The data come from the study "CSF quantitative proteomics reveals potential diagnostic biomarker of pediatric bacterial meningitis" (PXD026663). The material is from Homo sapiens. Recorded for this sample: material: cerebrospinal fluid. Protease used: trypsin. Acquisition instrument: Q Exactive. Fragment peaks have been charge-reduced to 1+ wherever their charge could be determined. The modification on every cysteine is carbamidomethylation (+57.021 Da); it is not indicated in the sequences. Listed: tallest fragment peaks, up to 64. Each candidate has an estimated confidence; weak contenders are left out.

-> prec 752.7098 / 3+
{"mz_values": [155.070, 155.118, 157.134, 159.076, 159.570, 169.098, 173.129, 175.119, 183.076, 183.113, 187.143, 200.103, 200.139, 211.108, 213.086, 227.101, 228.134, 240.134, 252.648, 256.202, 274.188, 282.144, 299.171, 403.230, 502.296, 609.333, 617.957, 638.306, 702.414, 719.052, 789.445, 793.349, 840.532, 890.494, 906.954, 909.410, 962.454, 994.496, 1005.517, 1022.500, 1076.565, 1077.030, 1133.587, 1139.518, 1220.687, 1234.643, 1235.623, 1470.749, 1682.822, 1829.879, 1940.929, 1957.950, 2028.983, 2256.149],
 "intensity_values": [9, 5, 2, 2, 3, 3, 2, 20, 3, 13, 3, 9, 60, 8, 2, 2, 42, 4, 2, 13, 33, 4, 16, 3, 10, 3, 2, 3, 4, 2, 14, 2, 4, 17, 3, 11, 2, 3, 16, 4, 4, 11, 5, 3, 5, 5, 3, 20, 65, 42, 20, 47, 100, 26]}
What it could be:
1. NLAQFPDTITGADTSSLVEVR and a sodium ion in place of a proton (+21.982 Da), position not fixed by the fragments | 90%
Identified fragments: 2028.983 (y19), 1682.822 (y16), 200.139 (a2), 1957.950 (y18), 228.134 (b2), 1829.879 (y17), 274.188 (y2), 1940.929 (y18-17), 175.119 (y1), 890.494 (y8), 299.171 (b3), 1005.517 (y9), 789.445 (y7), 909.410 (b8), 502.296 (y4), 200.103 (internal AQ), 211.108 (b2-17), 1133.587 (y11), 702.414 (y6), 282.144 (b3-17), 1022.500 (b9), 1076.565 (y10), 994.496 (a9), 403.230 (y3), 159.076 (internal TG)